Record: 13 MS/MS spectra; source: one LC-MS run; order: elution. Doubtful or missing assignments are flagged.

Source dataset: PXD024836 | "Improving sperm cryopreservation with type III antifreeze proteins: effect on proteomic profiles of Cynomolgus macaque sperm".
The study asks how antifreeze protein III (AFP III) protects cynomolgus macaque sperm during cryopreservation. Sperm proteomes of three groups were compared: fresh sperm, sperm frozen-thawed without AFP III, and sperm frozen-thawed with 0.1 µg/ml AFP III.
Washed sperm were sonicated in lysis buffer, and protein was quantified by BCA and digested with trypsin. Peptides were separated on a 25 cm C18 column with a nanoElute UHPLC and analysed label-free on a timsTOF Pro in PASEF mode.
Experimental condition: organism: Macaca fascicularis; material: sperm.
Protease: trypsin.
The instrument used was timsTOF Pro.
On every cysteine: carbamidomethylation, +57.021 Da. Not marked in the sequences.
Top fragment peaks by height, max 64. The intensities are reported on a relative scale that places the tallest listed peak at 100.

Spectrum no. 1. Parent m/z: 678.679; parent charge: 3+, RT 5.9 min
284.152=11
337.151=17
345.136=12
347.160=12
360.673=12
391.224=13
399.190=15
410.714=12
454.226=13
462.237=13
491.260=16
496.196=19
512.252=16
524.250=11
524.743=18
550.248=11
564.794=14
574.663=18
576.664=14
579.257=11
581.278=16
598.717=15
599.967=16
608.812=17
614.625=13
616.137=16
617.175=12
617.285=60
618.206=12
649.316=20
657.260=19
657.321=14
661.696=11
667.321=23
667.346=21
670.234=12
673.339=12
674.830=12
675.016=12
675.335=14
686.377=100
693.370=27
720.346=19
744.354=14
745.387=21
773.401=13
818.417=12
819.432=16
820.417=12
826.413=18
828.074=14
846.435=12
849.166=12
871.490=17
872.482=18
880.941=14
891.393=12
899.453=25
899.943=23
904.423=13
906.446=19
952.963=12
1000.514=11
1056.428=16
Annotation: 686.377 y6+; 871.490 y8+; 1000.514 y9+; 564.794 y10++; 693.370 y13++; 899.453 y16++; 599.967 y16+++; 512.252 b4+; 649.316 b5+; 720.346 b6+; 360.673 b6++; 819.432 b7+; 906.446 b8+; 674.830 b12++; 345.136 int SQE; 675.335 b12++ M+1
Best candidate: HVFQHAVSQEGKPVTNQK - 80% / something else - 20%

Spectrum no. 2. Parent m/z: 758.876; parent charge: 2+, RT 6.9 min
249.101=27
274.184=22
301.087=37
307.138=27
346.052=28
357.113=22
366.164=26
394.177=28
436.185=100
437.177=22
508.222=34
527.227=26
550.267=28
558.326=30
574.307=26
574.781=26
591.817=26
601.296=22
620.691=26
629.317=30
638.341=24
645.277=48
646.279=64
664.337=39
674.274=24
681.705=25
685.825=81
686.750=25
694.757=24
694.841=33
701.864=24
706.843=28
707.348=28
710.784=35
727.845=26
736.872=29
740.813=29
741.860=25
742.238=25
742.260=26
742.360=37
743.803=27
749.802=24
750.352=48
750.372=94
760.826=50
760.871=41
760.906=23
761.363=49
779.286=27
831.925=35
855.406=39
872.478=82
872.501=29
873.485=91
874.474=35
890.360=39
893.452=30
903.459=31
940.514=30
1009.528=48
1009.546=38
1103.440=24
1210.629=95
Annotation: 307.138 y2+; 436.185 y3+; 872.501 y7+; 1009.546 y8+; 701.864 y11++; 508.222 b4+; 645.277 b5+; 855.406 b7+; 1210.629 b10+; 685.825 b11++; 629.317 y10-NH3++; 750.372 precursor-NH3++
Best candidate: NQQHHPLLLECK - 99%
Monoisotopic mass: 1515.7616 Da | Share of listed intensity explained: 27% | Bond coverage: 7 of 11 | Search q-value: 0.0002

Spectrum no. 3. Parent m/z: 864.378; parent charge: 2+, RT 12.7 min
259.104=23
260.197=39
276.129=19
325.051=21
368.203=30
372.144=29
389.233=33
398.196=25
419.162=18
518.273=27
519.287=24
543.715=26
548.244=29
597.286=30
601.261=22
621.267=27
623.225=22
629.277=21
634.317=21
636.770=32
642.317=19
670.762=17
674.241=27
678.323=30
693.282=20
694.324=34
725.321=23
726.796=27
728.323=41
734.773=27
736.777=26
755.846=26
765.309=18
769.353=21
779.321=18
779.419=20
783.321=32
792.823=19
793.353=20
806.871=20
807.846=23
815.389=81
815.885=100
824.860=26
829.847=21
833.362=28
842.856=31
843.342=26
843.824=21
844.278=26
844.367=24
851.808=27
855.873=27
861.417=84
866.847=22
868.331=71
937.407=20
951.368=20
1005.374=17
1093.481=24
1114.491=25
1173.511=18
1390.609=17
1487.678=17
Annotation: 389.233 y3+; 518.273 y4+; 861.417 y7+; 276.129 b2+; 601.261 b5+; 734.773 b12++; 259.104 b2-NH3+; 769.353 b7-H3PO4+; 621.267 b11-H3PO4++; 815.389 precursor-H3PO4++; 372.144 int QNE; 815.885 precursor-H3PO4++ M+1
Best candidate: FQTSHS(+79.97)VTQNEELK - 75% / something else - 25%

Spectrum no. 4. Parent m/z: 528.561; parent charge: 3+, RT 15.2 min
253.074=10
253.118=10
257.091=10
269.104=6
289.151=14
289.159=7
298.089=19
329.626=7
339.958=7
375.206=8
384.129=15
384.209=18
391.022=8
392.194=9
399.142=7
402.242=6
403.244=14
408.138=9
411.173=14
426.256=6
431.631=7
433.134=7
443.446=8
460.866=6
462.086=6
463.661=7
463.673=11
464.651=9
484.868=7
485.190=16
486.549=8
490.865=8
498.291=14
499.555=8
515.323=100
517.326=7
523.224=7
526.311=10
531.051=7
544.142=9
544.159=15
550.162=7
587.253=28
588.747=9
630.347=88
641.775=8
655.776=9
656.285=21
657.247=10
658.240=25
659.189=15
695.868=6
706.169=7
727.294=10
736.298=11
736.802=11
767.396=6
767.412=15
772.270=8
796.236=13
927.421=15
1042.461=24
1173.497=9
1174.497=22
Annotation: 289.159 y2+; 402.242 y3+; 515.323 y4+; 630.347 y5+; 767.412 y6+; 384.209 y6++; 927.421 y7+; 1042.461 y8+; 1173.497 y9+; 587.253 y9++; 655.776 y10++; 490.865 y11+++; 411.173 b3+; 657.247 b5+; 498.291 y4-NH3+; 375.206 y6-H2O++; 727.294 y11-NH3++; 384.129 int HMD; 544.159 int CHMD
Best candidate: LCHMDCHDLLNR - 99%
Monoisotopic mass: 1582.6803 Da | Share of listed intensity explained: 48% | Bond coverage: 10 of 11 | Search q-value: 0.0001

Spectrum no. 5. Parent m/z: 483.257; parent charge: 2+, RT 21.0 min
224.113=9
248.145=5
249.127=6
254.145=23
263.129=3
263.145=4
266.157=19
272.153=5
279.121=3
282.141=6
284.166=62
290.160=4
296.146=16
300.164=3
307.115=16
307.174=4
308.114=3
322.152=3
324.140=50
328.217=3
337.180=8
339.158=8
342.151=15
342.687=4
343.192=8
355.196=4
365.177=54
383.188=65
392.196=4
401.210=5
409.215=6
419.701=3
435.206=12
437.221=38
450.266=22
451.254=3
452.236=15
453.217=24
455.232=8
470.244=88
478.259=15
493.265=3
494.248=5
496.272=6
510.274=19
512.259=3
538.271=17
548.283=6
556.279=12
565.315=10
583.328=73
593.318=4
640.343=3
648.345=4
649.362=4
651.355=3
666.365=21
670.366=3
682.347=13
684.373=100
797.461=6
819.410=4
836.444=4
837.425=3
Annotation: 284.166 y2+; 470.244 y3+; 583.328 y4+; 684.373 y5+; 342.687 y5++; 797.461 y6+; 282.141 b3+; 383.188 b4+; 496.272 b5+; 682.347 b6+; 819.410 b7+; 266.157 y2-H2O+; 452.236 y3-H2O+; 453.217 y3-NH3+; 565.315 y4-H2O+; 666.365 y5-H2O+; 365.177 b4-H2O+; 478.259 b5-H2O+; 254.145 a3+; 355.196 a4+; 296.146 int WH-CO; 324.140 int WH; 328.217 int LTL; 401.210 int TLW; 437.221 int LWH; 538.271 int TLWH
Best candidate: (-18.01)-EGLTLWHK - 75% / something else - 25%

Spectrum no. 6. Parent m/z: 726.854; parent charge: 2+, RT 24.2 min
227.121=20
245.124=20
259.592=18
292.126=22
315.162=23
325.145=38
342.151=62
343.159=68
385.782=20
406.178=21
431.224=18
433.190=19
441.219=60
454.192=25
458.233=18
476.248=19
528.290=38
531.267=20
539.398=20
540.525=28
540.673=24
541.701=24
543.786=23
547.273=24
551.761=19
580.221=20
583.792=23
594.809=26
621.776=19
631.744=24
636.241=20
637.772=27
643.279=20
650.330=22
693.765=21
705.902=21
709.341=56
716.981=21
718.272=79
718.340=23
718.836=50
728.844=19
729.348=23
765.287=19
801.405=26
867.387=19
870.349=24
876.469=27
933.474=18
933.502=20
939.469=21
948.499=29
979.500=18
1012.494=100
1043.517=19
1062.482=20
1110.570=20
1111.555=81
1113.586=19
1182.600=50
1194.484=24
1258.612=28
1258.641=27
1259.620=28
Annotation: 528.290 y4+; 801.405 y6+; 1012.494 y9+; 1111.555 y10+; 1258.641 y11+; 342.151 b3+; 441.219 b4+; 718.340 precursor-NH3++
Best candidate: GHFVGPGCLPHFK - 60% / something else - 40%

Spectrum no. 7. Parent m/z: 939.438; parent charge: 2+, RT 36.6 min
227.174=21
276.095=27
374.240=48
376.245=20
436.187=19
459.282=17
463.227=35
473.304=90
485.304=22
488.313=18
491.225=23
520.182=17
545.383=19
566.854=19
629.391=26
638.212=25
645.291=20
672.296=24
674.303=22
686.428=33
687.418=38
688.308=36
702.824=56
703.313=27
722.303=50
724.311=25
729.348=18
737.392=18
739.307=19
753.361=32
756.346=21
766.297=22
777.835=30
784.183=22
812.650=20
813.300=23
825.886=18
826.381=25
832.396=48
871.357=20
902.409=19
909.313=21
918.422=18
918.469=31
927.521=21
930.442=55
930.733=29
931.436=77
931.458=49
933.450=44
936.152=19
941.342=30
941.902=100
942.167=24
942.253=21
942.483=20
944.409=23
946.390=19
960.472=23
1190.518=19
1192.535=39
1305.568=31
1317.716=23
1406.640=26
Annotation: no assignments
Best candidate: none found

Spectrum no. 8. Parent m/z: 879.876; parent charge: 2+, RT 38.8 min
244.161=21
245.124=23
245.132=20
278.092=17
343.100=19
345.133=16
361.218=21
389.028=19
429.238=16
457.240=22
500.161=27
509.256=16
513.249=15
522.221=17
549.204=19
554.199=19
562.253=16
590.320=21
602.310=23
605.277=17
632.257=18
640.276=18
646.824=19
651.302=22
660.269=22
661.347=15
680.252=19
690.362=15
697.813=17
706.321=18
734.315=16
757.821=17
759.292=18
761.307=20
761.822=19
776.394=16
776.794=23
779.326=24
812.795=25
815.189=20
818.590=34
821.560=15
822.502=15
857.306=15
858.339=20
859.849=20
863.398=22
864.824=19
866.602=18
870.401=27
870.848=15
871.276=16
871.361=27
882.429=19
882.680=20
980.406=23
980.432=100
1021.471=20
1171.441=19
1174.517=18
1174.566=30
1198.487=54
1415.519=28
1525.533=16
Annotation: 980.432 y8+; 757.821 y13++; 245.132 b2+; 779.326 b7+; 871.361 precursor-NH3++
Best candidate: IMVCGSMPYDDSDIR - 45% / something else - 55%

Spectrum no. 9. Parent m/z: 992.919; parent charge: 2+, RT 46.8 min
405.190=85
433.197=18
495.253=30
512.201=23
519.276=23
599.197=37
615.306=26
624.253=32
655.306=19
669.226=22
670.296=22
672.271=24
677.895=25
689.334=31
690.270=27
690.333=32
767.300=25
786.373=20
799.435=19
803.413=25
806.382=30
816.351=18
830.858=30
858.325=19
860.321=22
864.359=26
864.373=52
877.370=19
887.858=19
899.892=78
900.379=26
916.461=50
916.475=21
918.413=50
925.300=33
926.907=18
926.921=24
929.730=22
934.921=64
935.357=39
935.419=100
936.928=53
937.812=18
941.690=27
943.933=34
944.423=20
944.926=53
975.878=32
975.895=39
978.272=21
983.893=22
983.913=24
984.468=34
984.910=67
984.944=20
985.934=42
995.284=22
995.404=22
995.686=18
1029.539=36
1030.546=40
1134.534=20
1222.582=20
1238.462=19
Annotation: 405.190 y3+; 689.334 y6+; 916.475 y8+; 1029.539 y9+; 864.373 y16++; 899.892 y17++; 935.419 y18++; 615.306 y5-NH3+; 926.907 y18-NH3++; 858.325 b10-H3PO4+; 943.933 precursor-H3PO4++; 983.913 precursor-H2O++; 1030.546 y9+ M+1
Best candidate: DAAGSSS(+79.97)EGNLNLGNLEEK - 25% / DAAGSS(+79.97)SEGNLNLGNLEEK - 20% / DAAGS(+79.97)SSEGNLNLGNLEEK - 15% / something else - 40%
These differ only in where the modification sits.

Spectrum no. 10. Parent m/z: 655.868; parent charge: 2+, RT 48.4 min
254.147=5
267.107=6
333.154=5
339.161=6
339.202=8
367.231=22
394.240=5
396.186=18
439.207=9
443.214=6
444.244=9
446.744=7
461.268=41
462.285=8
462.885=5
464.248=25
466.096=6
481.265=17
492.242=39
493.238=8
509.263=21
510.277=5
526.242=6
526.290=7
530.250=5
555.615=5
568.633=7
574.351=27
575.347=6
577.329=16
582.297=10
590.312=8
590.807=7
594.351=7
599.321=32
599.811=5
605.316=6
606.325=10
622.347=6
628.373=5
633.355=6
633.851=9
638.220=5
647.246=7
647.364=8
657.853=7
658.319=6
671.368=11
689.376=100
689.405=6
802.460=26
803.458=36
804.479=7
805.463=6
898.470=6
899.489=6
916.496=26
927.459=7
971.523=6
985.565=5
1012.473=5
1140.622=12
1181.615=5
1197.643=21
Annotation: 461.268 y4+; 574.351 y5+; 689.376 y6+; 802.460 y7+; 916.496 y8+; 1140.622 y10+; 1197.643 y11+; 599.321 y11++; 509.263 b5+; 622.347 b6+; 444.244 y4-NH3+; 671.368 y6-H2O+; 899.489 y8-NH3+; 590.312 y11-H2O++; 590.807 y11-NH3++; 492.242 b5-NH3+; 605.316 b6-NH3+; 254.147 a3+; 594.351 a6+; 339.161 int Q(-17.03)LN; 396.186 int GQ(-17.03)LN
Best candidate: LGQ(-17.03)LNIDISNIK - 35% / something else - 65%

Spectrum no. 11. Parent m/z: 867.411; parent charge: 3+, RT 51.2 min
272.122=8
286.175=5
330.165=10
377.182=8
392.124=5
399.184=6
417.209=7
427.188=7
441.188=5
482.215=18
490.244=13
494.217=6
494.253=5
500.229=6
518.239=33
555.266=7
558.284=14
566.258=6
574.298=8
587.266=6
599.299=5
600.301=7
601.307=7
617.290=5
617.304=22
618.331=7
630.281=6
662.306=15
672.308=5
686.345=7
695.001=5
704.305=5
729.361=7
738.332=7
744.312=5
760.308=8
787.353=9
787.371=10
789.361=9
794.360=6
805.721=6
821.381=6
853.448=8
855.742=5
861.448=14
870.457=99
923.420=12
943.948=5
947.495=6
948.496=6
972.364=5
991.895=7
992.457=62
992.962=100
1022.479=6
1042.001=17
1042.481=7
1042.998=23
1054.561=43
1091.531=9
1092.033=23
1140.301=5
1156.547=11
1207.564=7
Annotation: 574.298 y4+; 821.381 y6+; 794.360 y13++; 943.948 y16++; 992.457 y17++; 1042.001 y18++; 1091.531 y19++; 518.239 b5+; 617.304 b6+; 272.122 b3-H2O+; 500.229 b5-H2O+; 599.299 b6-H2O+; 490.244 a5+; 330.165 int TEV; 992.962 y17++ M+1; 1092.033 y19++ M+1
Best candidate: STTEVVPALDDLNSHVTCSVYHR - 90%
Monoisotopic mass: 2599.2337 Da | Share of listed intensity explained: 40% | Bond coverage: 7 of 22 | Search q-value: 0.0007

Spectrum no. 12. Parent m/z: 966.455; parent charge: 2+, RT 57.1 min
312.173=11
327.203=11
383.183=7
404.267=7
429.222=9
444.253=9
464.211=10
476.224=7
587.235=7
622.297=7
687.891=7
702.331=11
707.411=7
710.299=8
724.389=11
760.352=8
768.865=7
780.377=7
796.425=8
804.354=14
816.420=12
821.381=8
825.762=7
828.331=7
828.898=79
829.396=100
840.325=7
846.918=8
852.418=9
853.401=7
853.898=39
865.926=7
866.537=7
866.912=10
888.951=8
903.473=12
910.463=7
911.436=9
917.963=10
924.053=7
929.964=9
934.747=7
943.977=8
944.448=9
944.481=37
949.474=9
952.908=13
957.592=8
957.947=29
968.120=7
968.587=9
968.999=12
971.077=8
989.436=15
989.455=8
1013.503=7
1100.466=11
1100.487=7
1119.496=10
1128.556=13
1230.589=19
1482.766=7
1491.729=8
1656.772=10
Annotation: 312.173 y2+; 804.354 y6+; 989.436 y8+; 1230.589 y10+; 780.377 y13++; 1656.772 y14+; 828.898 y14++; 702.331 b6+; 1128.556 b10+; 1491.729 b13+; 1100.466 y9-NH3+; 957.947 precursor-NH3++; 829.396 y14++ M+1
Best candidate: FQPVTELQGQTDFEHR - 85% / something else - 15%
Monoisotopic mass: 1930.9173 Da | Share of listed intensity explained: 40% | Bond coverage: 7 of 15 | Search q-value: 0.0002

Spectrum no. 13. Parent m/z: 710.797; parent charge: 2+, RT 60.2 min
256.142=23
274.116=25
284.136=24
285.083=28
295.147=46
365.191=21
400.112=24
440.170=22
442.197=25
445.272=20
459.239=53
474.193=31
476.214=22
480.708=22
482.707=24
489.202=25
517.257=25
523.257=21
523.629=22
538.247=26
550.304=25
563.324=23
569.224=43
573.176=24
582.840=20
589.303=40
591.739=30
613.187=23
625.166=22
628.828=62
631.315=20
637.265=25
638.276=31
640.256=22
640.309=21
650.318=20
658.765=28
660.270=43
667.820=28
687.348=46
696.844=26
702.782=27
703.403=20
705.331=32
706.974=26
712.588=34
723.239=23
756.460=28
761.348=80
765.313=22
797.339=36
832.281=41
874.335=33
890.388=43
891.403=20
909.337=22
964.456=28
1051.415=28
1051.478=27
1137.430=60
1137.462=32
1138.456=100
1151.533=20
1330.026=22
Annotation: 589.303 y4+; 761.348 y6+; 890.388 y7+; 569.224 y9++; 284.136 b2+; 832.281 b7+; 256.142 a2+
Best candidate: PWSCEGDIWDR - 70% / something else - 30%